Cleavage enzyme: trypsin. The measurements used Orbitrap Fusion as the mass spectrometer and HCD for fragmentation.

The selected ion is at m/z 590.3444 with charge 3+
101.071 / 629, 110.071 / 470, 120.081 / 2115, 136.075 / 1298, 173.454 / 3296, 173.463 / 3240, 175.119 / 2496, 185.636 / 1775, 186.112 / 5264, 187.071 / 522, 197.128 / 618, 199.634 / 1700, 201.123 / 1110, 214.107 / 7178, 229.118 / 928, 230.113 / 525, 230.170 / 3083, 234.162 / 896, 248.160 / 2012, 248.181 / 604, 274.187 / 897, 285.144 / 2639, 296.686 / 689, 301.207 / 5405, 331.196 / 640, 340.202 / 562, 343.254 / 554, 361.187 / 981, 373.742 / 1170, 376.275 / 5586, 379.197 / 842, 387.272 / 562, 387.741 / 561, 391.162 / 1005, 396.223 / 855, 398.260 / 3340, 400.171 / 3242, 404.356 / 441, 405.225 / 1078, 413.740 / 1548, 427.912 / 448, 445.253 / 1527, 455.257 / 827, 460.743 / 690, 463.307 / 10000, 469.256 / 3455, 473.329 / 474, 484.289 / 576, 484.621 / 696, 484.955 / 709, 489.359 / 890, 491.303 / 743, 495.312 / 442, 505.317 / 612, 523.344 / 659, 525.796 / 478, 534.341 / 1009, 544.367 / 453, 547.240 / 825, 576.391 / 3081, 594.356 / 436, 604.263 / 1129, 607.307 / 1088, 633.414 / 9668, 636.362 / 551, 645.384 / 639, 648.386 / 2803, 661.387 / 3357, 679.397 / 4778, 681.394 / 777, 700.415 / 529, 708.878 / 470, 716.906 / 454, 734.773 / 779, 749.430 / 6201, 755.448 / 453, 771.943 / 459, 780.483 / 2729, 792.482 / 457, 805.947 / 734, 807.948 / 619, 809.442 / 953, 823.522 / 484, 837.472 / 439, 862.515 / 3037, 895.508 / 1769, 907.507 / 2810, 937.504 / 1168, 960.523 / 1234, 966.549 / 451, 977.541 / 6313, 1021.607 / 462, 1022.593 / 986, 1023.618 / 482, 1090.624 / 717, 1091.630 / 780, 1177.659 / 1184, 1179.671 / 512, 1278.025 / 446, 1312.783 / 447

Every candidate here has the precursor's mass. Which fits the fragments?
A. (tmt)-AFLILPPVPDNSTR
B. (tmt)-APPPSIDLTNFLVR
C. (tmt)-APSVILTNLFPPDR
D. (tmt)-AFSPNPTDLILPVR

B, namely (tmt)-APPPSIDLTNFLVR. In terms of matched b and y ions, the counts are 3 for A, 16 for B, 3 for C and 5 for D.

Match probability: 0.99
Assignments: y8 = 977.54, y6 = 749.43, b1 = 301.21, b5 = 679.40, b5-H2O = 661.39, b2 = 398.26, tag ion = 230.17, y7 = 862.52, b7 = 907.51, y5 = 648.39, y1 = 175.12, imm(F) = 120.08, y8-NH3 = 960.52, y10 = 1177.66, internal PPPSID = 607.31, y4 = 534.34, y2 = 274.19, internal PPPS = 379.20, y9 isotope = 1091.63, y9 = 1090.62, y3 = 387.27, b6 = 792.48, b3 = 495.31